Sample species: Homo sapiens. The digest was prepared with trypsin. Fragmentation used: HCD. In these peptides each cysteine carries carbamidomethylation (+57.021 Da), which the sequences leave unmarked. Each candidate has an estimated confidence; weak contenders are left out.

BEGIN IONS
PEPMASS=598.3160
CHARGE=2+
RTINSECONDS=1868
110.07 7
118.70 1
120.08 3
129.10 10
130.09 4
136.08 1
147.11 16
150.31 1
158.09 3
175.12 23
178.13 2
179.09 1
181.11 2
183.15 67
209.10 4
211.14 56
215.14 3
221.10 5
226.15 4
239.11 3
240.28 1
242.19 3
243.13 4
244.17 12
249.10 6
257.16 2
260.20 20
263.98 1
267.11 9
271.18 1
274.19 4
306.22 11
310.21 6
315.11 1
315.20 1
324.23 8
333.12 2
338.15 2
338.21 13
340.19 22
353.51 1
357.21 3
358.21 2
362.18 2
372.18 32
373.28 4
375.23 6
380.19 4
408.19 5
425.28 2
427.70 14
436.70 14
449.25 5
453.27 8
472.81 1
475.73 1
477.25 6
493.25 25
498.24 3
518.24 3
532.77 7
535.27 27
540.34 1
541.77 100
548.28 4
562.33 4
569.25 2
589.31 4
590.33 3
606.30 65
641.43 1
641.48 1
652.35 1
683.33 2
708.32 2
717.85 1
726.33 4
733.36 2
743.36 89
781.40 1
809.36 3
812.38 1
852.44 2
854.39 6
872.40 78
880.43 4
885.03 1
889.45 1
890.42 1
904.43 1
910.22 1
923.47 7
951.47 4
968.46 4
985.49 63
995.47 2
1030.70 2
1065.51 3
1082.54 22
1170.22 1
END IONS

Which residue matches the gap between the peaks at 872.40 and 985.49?
gap=113.09; residue=leucine or isoleucine (L/I); residue mass=113.08

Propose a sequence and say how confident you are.
LPLEHACTVR (99%)

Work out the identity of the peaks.
mz,ion
541.77,y9++
743.36,y6
872.40,y7
183.15,a2
606.30,y5
985.49,y8
211.14,b2
372.18,y6++
535.27,y4
493.25,y8++
175.12,y1
340.19,int. PLE
1082.54,y9
427.70,y7-H2O++
436.70,y7++
306.22,b3-H2O
267.11,int. EH
324.23,b3
453.27,b4
110.07,imm(H)
532.77,y9-H2O++
477.25,int. PLEH
375.23,y3
249.10,int. EH-H2O
854.39,y7-H2O
589.31,prec-H2O++
562.33,a5
274.19,y2
209.10,int. HA
380.19,int. LEH
548.28,int. PLEHA
726.33,y6-NH3
968.46,y8-NH3
243.13,int. LE
518.24,y4-NH3
215.14,int. LE-CO
590.33,b5
1065.51,y9-NH3
158.09,y1-NH3
239.11,int. EH-CO
338.15,int. EHA
358.21,y3-NH3
181.11,int. HA-CO
257.16,y2-NH3
333.12,int. ACT
425.28,a4
362.18,int. LEH-H2O
904.43,b8-H2O
315.11,int. ACT-H2O

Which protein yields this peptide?
Transcription initiation factor TFIID subunit 7-like (TAF7L, Q5H9L4), residues 106 to 115.